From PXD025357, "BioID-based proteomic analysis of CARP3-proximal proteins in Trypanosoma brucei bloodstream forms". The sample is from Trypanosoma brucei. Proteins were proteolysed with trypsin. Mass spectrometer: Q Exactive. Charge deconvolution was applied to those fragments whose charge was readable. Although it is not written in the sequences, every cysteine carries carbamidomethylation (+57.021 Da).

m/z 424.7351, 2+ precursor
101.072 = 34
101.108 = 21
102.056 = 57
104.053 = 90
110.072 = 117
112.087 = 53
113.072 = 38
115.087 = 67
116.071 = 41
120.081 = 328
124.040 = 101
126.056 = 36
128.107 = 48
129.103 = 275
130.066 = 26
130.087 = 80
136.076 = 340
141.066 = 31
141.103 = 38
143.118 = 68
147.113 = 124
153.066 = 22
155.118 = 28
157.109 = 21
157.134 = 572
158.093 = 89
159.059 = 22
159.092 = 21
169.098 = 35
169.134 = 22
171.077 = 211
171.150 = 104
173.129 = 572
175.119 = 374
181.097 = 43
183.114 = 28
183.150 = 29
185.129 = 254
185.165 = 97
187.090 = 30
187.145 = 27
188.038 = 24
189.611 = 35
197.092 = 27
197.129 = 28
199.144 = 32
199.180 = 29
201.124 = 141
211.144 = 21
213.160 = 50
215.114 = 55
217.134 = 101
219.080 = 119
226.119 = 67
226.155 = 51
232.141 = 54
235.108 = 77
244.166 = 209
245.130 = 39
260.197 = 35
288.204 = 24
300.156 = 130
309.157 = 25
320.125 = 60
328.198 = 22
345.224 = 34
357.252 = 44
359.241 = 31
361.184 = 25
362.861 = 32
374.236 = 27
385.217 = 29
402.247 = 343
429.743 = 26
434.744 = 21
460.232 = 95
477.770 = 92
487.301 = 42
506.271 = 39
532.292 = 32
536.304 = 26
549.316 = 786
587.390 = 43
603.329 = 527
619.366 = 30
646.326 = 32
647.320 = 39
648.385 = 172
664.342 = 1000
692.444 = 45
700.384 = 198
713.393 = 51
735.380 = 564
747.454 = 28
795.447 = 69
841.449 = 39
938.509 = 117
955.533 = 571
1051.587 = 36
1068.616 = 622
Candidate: LADFGLGR 0.99
Elemental formula: C38H61N11O11
Calculated mass: 847.4552 Da
Explained intensity: 41%
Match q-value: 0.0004
Order not fixed by the main ion series: none
Marked peaks: y1 = 175.12, y2 = 232.14, y3 = 345.22, y4 = 402.25, y5 = 549.32, y6 = 664.34, y7 = 735.38, b2 = 185.13, b3 = 300.16, y1-H2O = 157.11, y1-NH3 = 158.09, y2-NH3 = 215.11, y3-NH3 = 328.20, y4-NH3 = 385.22, y5-NH3 = 532.29, y6-H2O = 646.33, y6-NH3 = 647.32, a2 = 157.13, internal DFG = 320.13, R-NH3 immonium = 112.09, F immonium = 120.08